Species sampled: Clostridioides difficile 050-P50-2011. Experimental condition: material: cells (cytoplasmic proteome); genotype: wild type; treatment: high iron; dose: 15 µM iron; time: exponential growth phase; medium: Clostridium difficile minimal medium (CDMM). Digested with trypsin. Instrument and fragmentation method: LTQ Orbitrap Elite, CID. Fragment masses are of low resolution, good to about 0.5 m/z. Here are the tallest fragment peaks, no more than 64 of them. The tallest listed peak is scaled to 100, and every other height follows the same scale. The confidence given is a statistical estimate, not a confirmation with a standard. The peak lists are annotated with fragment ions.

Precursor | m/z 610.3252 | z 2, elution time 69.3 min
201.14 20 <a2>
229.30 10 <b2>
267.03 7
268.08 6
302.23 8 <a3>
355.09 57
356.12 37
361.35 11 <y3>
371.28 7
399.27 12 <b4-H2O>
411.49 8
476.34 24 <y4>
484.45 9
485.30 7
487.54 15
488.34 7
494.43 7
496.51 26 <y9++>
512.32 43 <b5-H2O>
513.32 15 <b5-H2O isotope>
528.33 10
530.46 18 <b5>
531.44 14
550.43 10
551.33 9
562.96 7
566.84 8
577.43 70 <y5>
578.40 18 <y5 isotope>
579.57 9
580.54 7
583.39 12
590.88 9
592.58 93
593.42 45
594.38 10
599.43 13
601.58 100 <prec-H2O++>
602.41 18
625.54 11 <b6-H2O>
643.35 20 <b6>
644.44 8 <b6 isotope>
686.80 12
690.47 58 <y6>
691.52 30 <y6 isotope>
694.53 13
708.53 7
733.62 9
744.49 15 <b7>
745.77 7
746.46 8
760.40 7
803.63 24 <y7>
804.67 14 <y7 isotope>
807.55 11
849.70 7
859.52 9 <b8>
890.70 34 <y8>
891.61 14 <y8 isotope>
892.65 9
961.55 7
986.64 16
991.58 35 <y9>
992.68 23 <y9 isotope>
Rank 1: DLTSLITDDVK 0.99
Calculated monoisotopic mass: 1218.6343 Da | Mass error: +1.2 ppm | Cleavages seen: 7 of 10 | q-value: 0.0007 | Order not shown by the fragments: D1-L2, D9-K11